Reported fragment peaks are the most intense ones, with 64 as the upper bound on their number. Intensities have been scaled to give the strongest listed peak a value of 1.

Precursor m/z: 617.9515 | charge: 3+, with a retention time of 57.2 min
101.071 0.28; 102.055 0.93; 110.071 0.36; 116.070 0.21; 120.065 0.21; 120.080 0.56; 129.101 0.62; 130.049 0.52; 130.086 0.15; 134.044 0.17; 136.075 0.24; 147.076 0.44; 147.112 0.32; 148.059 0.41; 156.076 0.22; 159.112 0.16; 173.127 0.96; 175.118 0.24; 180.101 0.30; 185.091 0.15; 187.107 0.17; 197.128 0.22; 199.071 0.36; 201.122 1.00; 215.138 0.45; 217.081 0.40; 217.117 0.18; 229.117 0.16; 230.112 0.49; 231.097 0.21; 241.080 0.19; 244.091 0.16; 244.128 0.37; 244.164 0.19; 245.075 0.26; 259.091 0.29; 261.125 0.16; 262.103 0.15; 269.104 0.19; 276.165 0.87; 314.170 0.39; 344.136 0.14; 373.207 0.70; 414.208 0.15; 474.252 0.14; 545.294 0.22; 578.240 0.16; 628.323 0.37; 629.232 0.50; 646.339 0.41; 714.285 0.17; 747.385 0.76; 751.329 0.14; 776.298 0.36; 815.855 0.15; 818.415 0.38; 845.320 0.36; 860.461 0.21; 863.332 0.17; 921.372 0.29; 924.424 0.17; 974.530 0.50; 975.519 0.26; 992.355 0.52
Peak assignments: y(1) = 147.112 | y(3) = 373.207 | y(3)++ = 187.107 | y(4) = 474.252 | y(5) = 545.294 | y(6) = 646.339 | y(7) = 747.385 | y(8) = 860.461 | b(2) = 269.104 | b(6) = 629.232 | b(7) = 776.298 | b(8) = 863.332 | y(1)-H2O = 129.101 | y(1)-NH3 = 130.086 | y(4)-NH3++ = 229.117 | y(6)-H2O = 628.323 | b(8)-H2O = 845.320 | imm E = 102.055 | imm H = 110.071 | imm F = 120.080
Sequence: HMTGSDFSEITTATPEK
Assignment confidence: 0.99
Molecular formula: C78H122N20O30S
Precursor error: -1.6 ppm
Share of listed intensity explained: 36%
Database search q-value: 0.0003
Organism: Blautia producta
Neutral mass: 1850.833 Da
Order taken from the database: H1-M2, T3-D6, P15-E16

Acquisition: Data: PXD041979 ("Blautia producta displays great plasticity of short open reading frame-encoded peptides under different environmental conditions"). The sample material stems from Blautia producta ATCC 27340 = DSM 2950. Conditions of this sample: strain: DSM 2950; genome: CP039126; material: cells; time: exponential phase; medium: YCFA; extract: low-molecular-weight fraction, basic depletion (ACN/TEAB). Digestion: trypsin. Fragmentation was done with HCD.